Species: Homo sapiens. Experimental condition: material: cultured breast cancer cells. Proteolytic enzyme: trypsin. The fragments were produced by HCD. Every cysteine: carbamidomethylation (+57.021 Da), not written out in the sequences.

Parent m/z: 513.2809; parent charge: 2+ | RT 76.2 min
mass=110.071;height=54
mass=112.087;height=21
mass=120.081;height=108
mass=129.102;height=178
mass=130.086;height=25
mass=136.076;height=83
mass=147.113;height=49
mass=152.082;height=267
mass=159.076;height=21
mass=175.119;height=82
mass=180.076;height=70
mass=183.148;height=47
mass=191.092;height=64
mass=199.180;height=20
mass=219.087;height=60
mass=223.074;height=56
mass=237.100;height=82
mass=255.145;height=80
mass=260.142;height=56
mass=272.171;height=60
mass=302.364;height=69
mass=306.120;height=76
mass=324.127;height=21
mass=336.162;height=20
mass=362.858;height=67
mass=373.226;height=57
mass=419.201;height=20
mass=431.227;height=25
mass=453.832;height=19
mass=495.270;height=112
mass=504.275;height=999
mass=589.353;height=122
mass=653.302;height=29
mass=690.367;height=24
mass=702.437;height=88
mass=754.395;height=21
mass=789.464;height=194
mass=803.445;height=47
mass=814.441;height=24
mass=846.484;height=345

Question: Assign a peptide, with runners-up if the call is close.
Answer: [Acetyl]-HGSLGFLPR
Certainty: secure, 99%

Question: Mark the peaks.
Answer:
mz,ion
504.275,precursor-H2O++
846.484,y8
152.082,a1
789.464,y7
589.353,y5
120.081,F immonium
702.437,y6
237.100,b2
175.119,y1
255.145,y2-NH3
306.120,b3-H2O
180.076,b1
219.087,b2-H2O
272.171,y2
110.071,H immonium
324.127,b3
112.087,R-NH3 immonium
754.395,b7
419.201,b4-H2O

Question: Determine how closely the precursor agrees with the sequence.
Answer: Calculated m/z: 513.2800; error: +1.8 ppm.